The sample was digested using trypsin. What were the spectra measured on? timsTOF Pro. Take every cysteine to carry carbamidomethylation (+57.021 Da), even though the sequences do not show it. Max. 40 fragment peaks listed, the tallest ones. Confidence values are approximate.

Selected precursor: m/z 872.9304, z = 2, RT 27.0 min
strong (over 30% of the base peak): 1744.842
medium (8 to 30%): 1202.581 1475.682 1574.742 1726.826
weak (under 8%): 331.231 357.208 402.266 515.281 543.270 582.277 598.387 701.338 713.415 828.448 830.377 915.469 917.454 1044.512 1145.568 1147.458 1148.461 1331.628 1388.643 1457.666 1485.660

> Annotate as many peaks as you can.
331.23 y3, 402.27 y4, 598.39 y6, 713.42 y7, 828.45 y8, 915.47 y9, 1044.51 y10, 1145.57 y11, 1202.58 y12, 1331.63 y13, 1388.64 y14, 1475.68 y15, 1574.74 y16, 357.21 b4, 543.27 b6, 701.34 b8, 830.38 b9, 1147.46 b12, 1485.66 b16, 1457.67 y15-H2O, 582.28 b7-H2O, 515.28 a6, 1744.84 precursor, 1148.46 b12 iso1

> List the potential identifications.
GIVSGEGTESDDPVAAIK
P(correct): 99%

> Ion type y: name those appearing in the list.
y3, y4, y6, y7, y8, y9, y10, y11, y12, y13, y14, y15 and y16.